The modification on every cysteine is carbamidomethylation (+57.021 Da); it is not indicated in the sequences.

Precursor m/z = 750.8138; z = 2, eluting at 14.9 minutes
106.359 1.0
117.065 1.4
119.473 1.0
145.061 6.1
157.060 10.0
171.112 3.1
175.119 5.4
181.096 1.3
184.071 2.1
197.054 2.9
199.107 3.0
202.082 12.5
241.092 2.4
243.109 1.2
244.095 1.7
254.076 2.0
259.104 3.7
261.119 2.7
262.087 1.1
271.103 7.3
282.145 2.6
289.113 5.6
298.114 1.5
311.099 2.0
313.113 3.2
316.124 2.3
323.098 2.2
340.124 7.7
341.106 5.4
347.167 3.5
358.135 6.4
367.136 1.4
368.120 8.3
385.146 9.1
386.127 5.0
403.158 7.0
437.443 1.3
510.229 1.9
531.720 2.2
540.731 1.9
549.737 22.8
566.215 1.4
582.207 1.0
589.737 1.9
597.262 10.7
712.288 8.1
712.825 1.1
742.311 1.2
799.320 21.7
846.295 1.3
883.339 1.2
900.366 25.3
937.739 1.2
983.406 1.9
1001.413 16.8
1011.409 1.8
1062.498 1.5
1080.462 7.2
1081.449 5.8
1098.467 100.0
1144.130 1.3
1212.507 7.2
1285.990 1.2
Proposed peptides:
#1 SGGSNPTTSDSYGDR	near certain
Modified residues: none
Chemical formula: C58H89N19O28
Calculated mass: 1499.6124 Da
Error: +0.4 ppm
Explained intensity: 80%
Bond coverage: 12 of 14
Observed mass: 1499.613 Da
Residues the ladder does not order: S1-G2, G13-D14
Peak annotations: 117.065 a2 | 145.061 b2 | 171.112 PT-CO internal | 175.119 y1 | 181.096 PT-H2O internal | 184.071 b3-H2O | 199.107 PT internal | 202.082 b3 | 241.092 GSN-H2O internal | 259.104 GSN internal | 261.119 a4 | 271.103 b4-H2O | 289.113 b4 | 316.124 GGSN internal | 347.167 y3 | 385.146 b5-H2O | 386.127 b5-NH3 | 403.158 b5 | 510.229 y4 | 540.731 y10-H2O 2+ | 549.737 y10 2+ | 597.262 y5 | 712.288 y6 | 799.320 y7 | 883.339 y8-NH3 | 900.366 y8 | 983.406 y9-H2O | 1001.413 y9 | 1080.462 y10-H2O | 1081.449 y10-NH3 | 1098.467 y10 | 1212.507 y11

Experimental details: In terms of species, the sample is from Homo sapiens. The method of fragmentation was HCD.